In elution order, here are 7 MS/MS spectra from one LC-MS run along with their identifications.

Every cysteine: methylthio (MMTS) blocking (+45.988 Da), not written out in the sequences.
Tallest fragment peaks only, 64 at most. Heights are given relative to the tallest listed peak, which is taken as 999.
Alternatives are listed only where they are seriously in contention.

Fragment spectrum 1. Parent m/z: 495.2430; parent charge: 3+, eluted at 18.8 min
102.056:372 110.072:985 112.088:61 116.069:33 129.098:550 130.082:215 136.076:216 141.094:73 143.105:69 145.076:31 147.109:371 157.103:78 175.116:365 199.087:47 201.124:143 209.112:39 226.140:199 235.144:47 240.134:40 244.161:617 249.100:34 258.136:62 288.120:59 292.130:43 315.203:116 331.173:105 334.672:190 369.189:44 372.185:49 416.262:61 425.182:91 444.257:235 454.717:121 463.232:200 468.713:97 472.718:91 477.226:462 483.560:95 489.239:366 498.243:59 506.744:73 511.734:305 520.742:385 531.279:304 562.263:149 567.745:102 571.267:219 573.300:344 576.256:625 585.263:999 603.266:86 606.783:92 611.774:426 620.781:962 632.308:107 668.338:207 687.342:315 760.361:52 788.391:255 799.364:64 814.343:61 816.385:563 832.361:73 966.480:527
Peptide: RSSLENEHSEAPK, confident, 99%
Precursor mass error: +0.6 ppm
Source protein: DNA mismatch repair protein Msh6 (MSH6, E1BYJ2)
Ion assignments: 585.263 is b10²⁺, 110.072 is imm(H), 620.781 is b11²⁺, 576.256 is b10-H2O²⁺, 816.385 is b7, 477.226 is b8²⁺, 611.774 is b11-H2O²⁺, 520.742 is b9²⁺, 102.056 is imm(E), 489.239 is precursor-H2O³⁺, 573.300 is b5, 687.342 is b6, 511.734 is b9-H2O²⁺, 531.279 is y5, 788.391 is a7, 444.257 is b4, 668.338 is y6, 334.672 is y6²⁺, 201.124 is SL internal, 315.203 is y3, 331.173 is b3, 468.713 is b8-NH3²⁺, 425.182 is HSEA internal, 799.364 is b7-NH3, 112.088 is imm(R-NH3), 416.262 is a4, 288.120 is SEA internal

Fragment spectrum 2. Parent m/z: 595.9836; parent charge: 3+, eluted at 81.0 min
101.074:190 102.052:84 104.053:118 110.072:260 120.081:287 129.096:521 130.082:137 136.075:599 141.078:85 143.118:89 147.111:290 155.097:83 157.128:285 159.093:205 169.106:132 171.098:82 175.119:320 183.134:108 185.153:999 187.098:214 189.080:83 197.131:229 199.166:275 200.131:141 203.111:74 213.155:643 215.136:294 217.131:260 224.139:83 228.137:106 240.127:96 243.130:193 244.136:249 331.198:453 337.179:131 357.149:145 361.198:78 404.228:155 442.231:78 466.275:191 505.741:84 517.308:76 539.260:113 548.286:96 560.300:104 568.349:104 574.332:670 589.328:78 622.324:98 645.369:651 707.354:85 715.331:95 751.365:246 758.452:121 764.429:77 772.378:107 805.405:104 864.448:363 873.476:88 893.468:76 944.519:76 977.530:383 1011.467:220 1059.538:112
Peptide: QLLEDKDADIAGLTQR, confident, 99%
Precursor mass error: +1.2 ppm
Ion assignments: 574.332 is y5, 645.369 is y6, 175.119 is y1, 1011.467 is b9-NH3, 404.228 is y3, 758.452 is y7, 1059.538 is y10, 873.476 is y8, 707.354 is y13-H2O²⁺, 505.741 is b9-H2O²⁺, 224.139 is b2-H2O, 517.308 is y4, 893.468 is precursor²⁺, 944.519 is y9

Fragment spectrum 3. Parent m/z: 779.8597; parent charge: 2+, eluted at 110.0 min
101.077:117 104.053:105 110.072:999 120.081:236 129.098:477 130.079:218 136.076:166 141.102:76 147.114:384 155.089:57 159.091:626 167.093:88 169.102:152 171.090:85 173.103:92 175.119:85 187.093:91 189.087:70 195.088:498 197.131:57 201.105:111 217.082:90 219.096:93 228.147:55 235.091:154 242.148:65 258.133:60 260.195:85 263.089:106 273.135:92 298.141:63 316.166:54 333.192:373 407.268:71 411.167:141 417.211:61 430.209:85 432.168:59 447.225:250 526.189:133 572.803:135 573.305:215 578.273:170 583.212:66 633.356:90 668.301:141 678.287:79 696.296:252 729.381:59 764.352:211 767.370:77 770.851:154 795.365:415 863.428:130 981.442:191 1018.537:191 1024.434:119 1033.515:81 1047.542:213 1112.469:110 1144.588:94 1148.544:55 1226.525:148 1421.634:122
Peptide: HGTDDGIVWMNWK, confident, 99%
Precursor mass error: +0.9 ppm
Source protein: Fibrinogen beta chain (FGB, Q02020)
Ion assignments: 110.072 is imm(H), 159.091 is imm(W), 195.088 is b2, 795.365 is b8, 147.114 is y1, 333.192 is y2, 696.296 is b7, 764.352 is y5, 981.442 is b9, 578.273 is y4, 770.851 is precursor-H2O²⁺, 1226.525 is b11, 411.167 is b4, 668.301 is a7, 526.189 is b5, 863.428 is y6, 1421.634 is y12, 1112.469 is b10, 104.053 is imm(M), 217.082 is TD internal, 167.093 is a2, 430.209 is y3-NH3, 1033.515 is y8, 678.287 is b7-H2O, 767.370 is a8, 189.087 is TD-CO internal, 583.212 is b6, 432.168 is WMN internal, 1148.544 is y9, 316.166 is y2-NH3

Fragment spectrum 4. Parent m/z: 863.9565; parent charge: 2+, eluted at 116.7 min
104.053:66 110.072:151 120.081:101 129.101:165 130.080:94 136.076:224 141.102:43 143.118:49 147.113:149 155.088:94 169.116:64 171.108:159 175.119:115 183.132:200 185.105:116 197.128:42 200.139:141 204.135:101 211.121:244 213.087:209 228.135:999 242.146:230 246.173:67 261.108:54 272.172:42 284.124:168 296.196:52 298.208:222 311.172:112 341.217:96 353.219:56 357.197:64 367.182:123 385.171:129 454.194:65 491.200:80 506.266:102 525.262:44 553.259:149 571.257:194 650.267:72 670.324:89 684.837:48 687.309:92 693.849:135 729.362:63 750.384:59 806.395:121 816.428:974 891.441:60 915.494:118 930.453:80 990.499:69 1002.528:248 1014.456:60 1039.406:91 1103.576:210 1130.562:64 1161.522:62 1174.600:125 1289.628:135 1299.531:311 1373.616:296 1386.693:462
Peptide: LNLPDATSVPNVMEVK, confident, 99%
Precursor mass error: +0.8 ppm
Ion assignments: 228.135 is b2, 816.428 is y7, 1386.693 is y13, 1002.528 is y9, 1103.576 is y10, 213.087 is PD internal, 571.257 is PNVME internal, 284.124 is PDA internal, 129.101 is y1-H2O, 147.113 is y1, 200.139 is a2, 693.849 is y13²⁺, 1289.628 is y12, 385.171 is PDAT internal, 1174.600 is y11, 915.494 is y8, 311.172 is VPN internal, 506.266 is y4, 341.217 is b3, 670.324 is PNVMEV internal, 104.053 is imm(M), 750.384 is y14²⁺, 684.837 is y13-H2O²⁺, 197.128 is VP internal

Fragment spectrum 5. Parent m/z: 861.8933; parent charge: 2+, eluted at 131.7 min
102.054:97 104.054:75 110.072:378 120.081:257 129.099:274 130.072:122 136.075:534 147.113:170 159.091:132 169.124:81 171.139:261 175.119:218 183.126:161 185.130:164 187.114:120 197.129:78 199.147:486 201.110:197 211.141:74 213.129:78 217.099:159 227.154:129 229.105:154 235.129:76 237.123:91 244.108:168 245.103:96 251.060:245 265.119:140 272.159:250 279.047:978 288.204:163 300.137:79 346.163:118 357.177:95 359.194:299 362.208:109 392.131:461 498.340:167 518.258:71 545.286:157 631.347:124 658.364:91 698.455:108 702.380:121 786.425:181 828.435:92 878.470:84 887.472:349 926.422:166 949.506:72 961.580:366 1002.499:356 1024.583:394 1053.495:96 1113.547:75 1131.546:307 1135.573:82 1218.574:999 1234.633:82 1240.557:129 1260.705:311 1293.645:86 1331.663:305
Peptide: CELLSEDTGALWSPR, confident, 99%
Precursor mass error: -1.9 ppm
Ion assignments: 1218.574 is y11, 279.047 is b2, 392.131 is b3, 1002.499 is y9, 887.472 is y8, 1131.546 is y10, 1331.663 is y12, 175.119 is y1, 786.425 is y7, 545.286 is y4, 159.091 is imm(W), 102.054 is imm(E), 658.364 is y5

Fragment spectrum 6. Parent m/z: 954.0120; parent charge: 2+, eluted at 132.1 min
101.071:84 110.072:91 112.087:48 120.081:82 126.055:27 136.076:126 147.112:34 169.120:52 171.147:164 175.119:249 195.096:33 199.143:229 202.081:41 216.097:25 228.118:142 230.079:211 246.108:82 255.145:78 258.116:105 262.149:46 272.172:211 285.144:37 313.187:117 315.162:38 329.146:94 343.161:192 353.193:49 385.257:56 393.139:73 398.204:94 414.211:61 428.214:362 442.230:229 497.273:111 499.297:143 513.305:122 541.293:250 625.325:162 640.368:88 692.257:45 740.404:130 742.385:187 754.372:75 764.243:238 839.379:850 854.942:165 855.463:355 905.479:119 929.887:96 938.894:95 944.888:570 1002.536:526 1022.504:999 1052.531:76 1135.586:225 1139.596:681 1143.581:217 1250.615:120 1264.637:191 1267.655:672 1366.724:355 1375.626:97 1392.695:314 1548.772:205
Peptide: VVNDLVQHFLNENLPR, confident, 99%
Precursor mass error: +1.8 ppm
Source protein: BH3-interacting domain death agonist (BID, Q8JGM8)
Ion assignments: 1139.596 is y9, 1267.655 is y10, 1002.536 is y8, 428.214 is b4, 855.463 is y7, 1366.724 is y11, 541.293 is b5, 175.119 is y1, 199.143 is b2, 442.230 is VNDL internal, 272.172 is y2, 230.079 is ND internal, 343.161 is NDL internal, 742.385 is y6, 854.942 is y14²⁺, 171.147 is a2, 625.325 is y10-H2O²⁺, 499.297 is y4, 740.404 is y12²⁺, 513.305 is a5, 1250.615 is y10-NH3, 905.479 is b8, 313.187 is b3, 329.146 is VND internal, 110.072 is imm(H), 640.368 is b6, 101.071 is imm(Q), 120.081 is imm(F), 255.145 is y2-NH3, 385.257 is y3, 112.087 is imm(R-NH3), 202.081 is ND-CO internal
Likely interfering peptide: SGTIGVQELPGAFEAAGFR [z=2] - 246.108 is b3, 1022.504 is y10, 1135.586 is y11, 1264.637 is y12, 1392.695 is y13, 1548.772 is y15

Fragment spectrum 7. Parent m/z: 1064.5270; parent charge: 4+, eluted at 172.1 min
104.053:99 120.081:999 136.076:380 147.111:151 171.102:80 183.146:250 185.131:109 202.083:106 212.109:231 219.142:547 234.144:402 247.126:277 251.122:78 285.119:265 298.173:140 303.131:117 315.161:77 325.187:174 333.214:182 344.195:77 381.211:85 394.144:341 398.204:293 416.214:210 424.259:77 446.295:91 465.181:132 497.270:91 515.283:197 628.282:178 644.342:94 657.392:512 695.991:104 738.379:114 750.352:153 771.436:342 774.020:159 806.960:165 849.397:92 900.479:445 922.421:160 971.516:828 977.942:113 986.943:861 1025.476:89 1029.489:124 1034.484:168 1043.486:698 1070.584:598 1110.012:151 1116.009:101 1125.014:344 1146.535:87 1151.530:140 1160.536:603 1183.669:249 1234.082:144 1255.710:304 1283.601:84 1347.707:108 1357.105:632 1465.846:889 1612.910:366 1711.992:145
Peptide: FVPLSTSTFDYTSYHTLEEIYAFMDLLVAENPNLVSK, fairly confident, 90%
Precursor mass error: +0.7 ppm
Ion assignments: 120.081 is imm(F), 971.516 is y9, 1070.584 is y10, 657.392 is y6, 900.479 is y8, 234.144 is y2, 136.076 is imm(Y), 771.436 is y7, 394.144 is FMD internal, 1183.669 is y11, 333.214 is y3, 325.187 is PNL internal, 1110.012 is b19²⁺, 147.111 is y1, 298.173 is PLS internal, 465.181 is AFMD internal, 104.053 is imm(M), 446.295 is y4, 1283.601 is b22²⁺, 344.195 is b3

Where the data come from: This sample is of Gallus gallus origin. The sample: strain: specific-pathogen-free White Leghorn; material: spleen; time: 4 days post-infection. enzyme=trypsin. Recorded on Q Exactive.